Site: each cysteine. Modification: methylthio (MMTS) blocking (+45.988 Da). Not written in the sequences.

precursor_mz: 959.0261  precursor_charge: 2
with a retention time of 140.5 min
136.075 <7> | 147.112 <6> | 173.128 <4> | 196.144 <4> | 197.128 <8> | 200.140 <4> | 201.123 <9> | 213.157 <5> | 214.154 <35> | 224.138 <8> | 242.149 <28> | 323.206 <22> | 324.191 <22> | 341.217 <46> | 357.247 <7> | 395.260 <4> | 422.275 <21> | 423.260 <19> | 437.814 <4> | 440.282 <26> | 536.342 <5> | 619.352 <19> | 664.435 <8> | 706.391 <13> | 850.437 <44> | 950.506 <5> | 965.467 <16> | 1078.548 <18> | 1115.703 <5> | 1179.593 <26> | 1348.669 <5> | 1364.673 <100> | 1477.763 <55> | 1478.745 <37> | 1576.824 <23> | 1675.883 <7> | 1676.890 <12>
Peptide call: QIVVIGQTLDGSSPSFLR (0.99)
Modified residues: none | Molecular formula: C85H141N23O27 | Monoisotopic mass: 1916.0367 Da | Precursor mass error: +0.5 ppm | Explained intensity: 84% | Bonds covered: 10 of 17 | Observed mass: 1916.038 Da | Residues the ladder does not order: Q1-I2, G6-Q7, G11-S12, P14-R18
Annotated peaks:
- internal IV, 213.157
- a2, 214.154
- b2-H2O, 224.138
- b2, 242.149
- b3-H2O, 323.206
- b3-NH3, 324.191
- b3, 341.217
- b4-H2O, 422.275
- b4-NH3, 423.260
- b4, 440.282
- b5-NH3, 536.342
- y5, 619.352
- y6, 706.391
- y8, 850.437
- prec-NH3^2, 950.506
- y9, 965.467
- y10, 1078.548
- y11, 1179.593
- y13, 1364.673
- y14, 1477.763
- y15, 1576.824
- y16, 1675.883
- y16 M+1, 1676.890

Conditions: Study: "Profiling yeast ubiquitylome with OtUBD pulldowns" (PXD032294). The analysed material came from Saccharomyces cerevisiae. Recorded for this sample: material: whole cell lysate, affinity pulldown eluate; medium: YPD; time: mid-exponential phase. Protein digestion was performed with trypsin. The instrument used was Q Exactive.